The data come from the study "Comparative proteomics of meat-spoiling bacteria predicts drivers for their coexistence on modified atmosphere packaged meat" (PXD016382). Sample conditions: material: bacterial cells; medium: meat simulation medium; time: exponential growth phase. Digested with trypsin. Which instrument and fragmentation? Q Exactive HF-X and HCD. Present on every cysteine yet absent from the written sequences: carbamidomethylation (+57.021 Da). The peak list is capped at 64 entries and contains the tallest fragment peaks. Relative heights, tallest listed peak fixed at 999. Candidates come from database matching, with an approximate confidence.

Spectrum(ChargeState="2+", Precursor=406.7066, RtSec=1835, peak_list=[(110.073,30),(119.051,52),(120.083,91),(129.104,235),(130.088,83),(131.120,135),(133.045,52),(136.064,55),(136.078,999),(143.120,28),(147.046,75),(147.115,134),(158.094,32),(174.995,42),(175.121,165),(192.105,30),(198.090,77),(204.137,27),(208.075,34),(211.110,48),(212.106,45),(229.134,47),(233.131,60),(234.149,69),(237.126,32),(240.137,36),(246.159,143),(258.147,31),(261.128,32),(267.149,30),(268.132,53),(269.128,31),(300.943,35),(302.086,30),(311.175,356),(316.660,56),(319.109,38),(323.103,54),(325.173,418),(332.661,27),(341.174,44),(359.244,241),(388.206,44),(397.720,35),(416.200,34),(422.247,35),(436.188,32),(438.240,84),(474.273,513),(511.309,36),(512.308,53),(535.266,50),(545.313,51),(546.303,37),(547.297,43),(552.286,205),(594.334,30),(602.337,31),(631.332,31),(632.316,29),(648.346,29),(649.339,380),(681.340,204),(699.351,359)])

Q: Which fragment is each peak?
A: 147.115 [y1], 234.149 [y2], 438.240 [y4], 552.286 [y5], 649.339 [y6], 325.173 [y6²⁺], 261.128 [b2], 129.104 [y1-H2O], 130.088 [y1-NH3], 211.110 [y4-NH3²⁺], 268.132 [y5-NH3²⁺], 631.332 [y6-H2O], 632.316 [y6-NH3], 316.660 [y6-NH3²⁺], 233.131 [a2], 212.106 [int(PN)], 269.128 [int(PNG)], 416.200 [int(PNGF)], 120.083 [imm. F], 136.078 [imm. Y]

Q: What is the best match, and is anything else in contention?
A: YPNGFSK 0.98

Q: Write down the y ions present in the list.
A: y1, y2, y4, y5 and y6.

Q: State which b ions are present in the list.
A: b2.

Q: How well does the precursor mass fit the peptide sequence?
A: Theory gives m/z 406.7005; the error is then +15.0 ppm.